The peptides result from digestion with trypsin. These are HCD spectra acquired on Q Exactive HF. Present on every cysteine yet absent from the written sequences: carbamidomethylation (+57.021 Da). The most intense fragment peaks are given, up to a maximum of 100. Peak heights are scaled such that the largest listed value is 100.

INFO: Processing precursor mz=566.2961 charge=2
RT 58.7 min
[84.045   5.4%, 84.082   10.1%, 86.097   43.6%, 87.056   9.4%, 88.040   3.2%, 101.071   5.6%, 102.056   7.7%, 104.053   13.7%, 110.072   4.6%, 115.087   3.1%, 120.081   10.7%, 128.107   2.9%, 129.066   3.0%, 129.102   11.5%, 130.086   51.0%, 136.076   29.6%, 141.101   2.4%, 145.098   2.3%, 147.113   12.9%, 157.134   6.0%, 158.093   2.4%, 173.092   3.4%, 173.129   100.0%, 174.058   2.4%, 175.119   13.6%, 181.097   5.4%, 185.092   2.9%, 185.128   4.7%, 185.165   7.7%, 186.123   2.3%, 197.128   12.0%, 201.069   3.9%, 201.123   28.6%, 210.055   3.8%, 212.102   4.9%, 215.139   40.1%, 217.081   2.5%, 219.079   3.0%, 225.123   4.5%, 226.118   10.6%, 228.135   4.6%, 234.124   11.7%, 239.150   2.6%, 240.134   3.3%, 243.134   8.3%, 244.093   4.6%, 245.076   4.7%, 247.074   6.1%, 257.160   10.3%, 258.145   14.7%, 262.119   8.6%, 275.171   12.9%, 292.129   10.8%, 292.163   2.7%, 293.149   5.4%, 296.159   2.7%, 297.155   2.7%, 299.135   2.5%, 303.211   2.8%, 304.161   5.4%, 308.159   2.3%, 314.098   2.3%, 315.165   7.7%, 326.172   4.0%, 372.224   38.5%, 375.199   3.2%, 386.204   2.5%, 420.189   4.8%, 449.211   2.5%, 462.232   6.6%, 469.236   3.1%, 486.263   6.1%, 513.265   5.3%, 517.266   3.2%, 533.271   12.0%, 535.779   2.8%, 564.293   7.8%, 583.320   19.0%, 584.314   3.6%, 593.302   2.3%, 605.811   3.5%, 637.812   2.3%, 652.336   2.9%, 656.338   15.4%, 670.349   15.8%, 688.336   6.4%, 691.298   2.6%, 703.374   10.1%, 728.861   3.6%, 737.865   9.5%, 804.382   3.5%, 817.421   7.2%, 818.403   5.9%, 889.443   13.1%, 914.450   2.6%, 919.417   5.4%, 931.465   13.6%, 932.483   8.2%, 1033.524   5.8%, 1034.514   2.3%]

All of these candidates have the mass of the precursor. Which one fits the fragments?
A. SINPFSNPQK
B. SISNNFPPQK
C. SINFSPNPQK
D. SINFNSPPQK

The answer is C. How many b and y ions does each candidate match? 8 for A, 5 for B, 12 for C and 9 for D.

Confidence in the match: near certain, 99%
Fragment assignments: 84.045 is immonium Q-NH3, 84.082 is immonium K-NH3, 86.097 is immonium L/I, 87.056 is immonium N, 101.071 is immonium Q, 120.081 is immonium F, 129.102 is y(1)-H2O, 130.086 is y(1)-NH3, 147.113 is y(1), 173.129 is a(2), 185.092 is int. SP, 201.123 is b(2), 212.102 is int. PN, 226.118 is int. PQ, 228.135 is int. IN, 234.124 is int. NF-CO, 257.160 is y(2)-H2O, 258.145 is y(2)-NH3, 262.119 is int. NF, 275.171 is y(2), 292.163 is y(5)²⁺, 297.155 is b(3)-H2O, 299.135 is int. SPN, 315.165 is b(3), 372.224 is y(3), 462.232 is b(4), 469.236 is y(4)-NH3, 486.263 is y(4), 583.320 is y(5), 652.336 is y(6)-H2O, 670.349 is y(6), 817.421 is y(7), 931.465 is y(8)